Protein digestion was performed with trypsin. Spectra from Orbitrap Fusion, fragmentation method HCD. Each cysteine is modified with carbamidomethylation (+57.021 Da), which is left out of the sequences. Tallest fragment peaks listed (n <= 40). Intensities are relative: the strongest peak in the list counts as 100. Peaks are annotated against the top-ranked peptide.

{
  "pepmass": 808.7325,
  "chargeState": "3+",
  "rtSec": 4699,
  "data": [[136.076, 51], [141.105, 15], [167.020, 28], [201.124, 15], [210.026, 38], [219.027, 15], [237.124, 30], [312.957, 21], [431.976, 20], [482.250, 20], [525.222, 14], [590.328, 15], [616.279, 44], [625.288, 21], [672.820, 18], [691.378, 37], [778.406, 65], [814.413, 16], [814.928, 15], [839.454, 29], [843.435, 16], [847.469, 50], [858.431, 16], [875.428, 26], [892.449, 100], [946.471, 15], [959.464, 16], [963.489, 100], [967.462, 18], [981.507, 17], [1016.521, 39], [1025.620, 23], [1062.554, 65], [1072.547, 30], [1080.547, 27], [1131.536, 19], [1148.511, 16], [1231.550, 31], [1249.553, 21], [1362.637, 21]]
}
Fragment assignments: y5 (590.328) | y6 +T (691.378) | y7 +S (778.406) | y8 +N (892.449) | y9 +A (963.489) | y9(2+) (482.250) | y10 +V (1062.554) | y15(2+) (814.413) | y18(2+) +VW[Dioxidation]S (1016.521) | y19(2+) +Q (1080.547) | b8(2+) (525.222) | b9 +V (1148.511) | b10 +T (1249.553) | b10(2+) (625.288) | b11 +I (1362.637) | y8-17 (875.428) | y9-17 (946.471) | b10-18 (1231.550) | b10-18(2+) (616.279) | b11-18(2+) (672.820) | a2 (237.124) | int. VT (201.124) | Y immonium (136.076)
What it could be:
1. YTQVW[Dioxidation]SHDVTIVANSTEASRK | highly likely
Molecular formula: C104H162N30O37
Precursor error: +1.6 ppm
Bond coverage: 12 of 20
Measured neutral mass: 2423.176 Da
Order not shown by the fragments: Y1-T2, V4-S6, H7-D8, E17-K21